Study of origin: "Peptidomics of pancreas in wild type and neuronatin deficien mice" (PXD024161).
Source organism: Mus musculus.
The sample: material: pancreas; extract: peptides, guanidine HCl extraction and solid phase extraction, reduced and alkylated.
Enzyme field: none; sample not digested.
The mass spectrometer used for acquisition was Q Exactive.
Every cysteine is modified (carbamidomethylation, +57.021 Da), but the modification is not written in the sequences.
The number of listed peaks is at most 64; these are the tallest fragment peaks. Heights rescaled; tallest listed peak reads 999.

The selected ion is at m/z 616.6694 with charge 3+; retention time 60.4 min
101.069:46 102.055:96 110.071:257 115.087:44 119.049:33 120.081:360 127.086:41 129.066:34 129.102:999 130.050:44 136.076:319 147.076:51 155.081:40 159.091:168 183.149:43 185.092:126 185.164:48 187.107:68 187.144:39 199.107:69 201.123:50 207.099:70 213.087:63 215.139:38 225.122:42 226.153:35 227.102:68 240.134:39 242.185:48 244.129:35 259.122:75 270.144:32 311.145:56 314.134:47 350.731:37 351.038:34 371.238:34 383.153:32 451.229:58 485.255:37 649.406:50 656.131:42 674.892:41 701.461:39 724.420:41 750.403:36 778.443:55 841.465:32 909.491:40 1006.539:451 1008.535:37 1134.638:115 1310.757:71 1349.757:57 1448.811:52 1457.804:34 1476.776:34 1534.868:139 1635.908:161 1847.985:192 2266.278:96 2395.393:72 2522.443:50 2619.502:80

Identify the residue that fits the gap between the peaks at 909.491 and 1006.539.
The interval measures 97.048 and matches proline (P), residue mass 97.053.

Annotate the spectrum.
649.406 y5 | 778.443 y6 | 909.491 y7 | 1006.539 y8 | 1134.638 y9 | 674.892 y11 2+ | 724.420 y12 2+ | 1534.868 y13 | 1635.908 y14 | 213.087 b2 | 314.134 b3 | 383.153 b4-H2O | 185.092 a2 | 1847.985 p | 371.238 internal IRT | 102.055 imm(E) | 120.081 imm(F)

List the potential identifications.
DPTSVTLKPMEIRTFL
Confidence: 99%

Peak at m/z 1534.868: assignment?
What appears at m/z 1534.868 is y13, namely the last 13 residues (SVTLKPMEIRTFL), charge 1+.

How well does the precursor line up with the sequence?
The calculated value is m/z 616.6694, and the resulting error is +0.1 ppm.